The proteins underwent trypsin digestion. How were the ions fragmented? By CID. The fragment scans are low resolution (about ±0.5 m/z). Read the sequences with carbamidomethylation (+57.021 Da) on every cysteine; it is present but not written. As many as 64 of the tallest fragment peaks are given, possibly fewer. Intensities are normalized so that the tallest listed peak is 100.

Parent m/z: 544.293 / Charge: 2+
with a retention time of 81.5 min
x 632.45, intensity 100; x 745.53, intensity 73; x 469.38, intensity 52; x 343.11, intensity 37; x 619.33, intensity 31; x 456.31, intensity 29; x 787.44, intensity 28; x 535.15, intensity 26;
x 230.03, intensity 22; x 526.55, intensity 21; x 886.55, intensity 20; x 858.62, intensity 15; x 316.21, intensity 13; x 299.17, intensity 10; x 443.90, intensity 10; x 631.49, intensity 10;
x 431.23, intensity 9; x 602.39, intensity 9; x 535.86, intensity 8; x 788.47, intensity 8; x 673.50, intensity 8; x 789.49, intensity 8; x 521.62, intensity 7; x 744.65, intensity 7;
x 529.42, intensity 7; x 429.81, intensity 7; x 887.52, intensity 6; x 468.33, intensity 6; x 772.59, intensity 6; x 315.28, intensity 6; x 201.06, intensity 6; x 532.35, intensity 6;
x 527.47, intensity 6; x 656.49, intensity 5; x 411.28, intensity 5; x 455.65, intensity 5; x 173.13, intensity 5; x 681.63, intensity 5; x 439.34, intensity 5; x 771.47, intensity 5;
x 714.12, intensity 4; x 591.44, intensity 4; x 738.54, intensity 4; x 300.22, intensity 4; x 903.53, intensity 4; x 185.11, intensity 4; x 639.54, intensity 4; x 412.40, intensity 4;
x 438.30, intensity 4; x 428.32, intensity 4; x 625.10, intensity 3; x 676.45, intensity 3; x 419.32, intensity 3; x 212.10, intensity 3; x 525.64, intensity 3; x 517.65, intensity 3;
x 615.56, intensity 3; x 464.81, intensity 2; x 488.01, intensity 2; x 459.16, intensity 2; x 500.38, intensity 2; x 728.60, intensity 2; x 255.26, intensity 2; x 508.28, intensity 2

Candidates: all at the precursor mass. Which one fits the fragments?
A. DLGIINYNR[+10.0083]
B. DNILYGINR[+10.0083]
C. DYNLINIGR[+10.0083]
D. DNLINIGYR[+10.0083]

B, DNILYGINR[+10.0083]. b and y ions matched to peaks: 5 for A, 16 for B, 4 for C and 10 for D.

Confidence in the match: secure, 99%
Matched peaks: 185.11 -> y1, 299.17 -> y2, 469.38 -> y4, 632.45 -> y5, 745.53 -> y6, 858.62 -> y7, 429.81 -> y7^2, 230.03 -> b2, 343.11 -> b3, 456.31 -> b4, 619.33 -> b5, 676.45 -> b6, 789.49 -> b7, 903.53 -> b8, 212.10 -> b2-H2O, 438.30 -> b4-H2O, 439.34 -> b4-NH3, 602.39 -> b5-NH3, 771.47 -> b7-H2O, 886.55 -> b8-NH3, 315.28 -> a3, 428.32 -> a4, 535.15 -> p-H2O^2, 887.52 -> b8-NH3 isotope